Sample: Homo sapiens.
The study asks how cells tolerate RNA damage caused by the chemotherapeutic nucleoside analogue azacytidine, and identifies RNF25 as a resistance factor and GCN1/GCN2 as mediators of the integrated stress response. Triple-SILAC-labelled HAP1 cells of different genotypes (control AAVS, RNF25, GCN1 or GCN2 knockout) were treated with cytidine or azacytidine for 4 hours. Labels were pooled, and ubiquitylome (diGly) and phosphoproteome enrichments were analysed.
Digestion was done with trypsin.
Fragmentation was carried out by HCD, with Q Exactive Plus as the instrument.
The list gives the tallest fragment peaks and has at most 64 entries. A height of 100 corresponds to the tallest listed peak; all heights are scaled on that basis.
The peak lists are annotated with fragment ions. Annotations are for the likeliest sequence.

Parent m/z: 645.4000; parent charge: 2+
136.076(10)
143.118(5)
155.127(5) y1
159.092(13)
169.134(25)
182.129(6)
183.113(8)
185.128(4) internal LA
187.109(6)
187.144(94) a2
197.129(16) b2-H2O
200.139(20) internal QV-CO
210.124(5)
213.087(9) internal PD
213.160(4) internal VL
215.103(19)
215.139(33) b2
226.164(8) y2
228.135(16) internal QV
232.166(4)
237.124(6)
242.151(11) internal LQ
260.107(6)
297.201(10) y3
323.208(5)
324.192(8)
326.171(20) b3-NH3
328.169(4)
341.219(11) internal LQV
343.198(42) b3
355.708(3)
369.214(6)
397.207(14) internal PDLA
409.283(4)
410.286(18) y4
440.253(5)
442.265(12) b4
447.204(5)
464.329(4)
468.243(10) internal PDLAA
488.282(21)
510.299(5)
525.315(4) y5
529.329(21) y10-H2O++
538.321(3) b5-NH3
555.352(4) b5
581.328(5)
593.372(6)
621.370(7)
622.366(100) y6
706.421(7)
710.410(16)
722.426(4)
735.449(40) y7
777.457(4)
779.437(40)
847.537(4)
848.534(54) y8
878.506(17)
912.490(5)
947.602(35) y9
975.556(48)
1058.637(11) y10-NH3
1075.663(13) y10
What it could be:
1) TLQVLLPDLAAK[+8.0142] - high
Formula: C53[13C]6H104N12[15N]2O17 | Theoretical neutral mass: 1288.7846 Da | Cleavages seen: 10 of 11 | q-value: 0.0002 | From protein: Serine/threonine-protein kinase ATR (ATR, Q13535) | Position in protein: 994-1005 | Protein's organism: Homo sapiens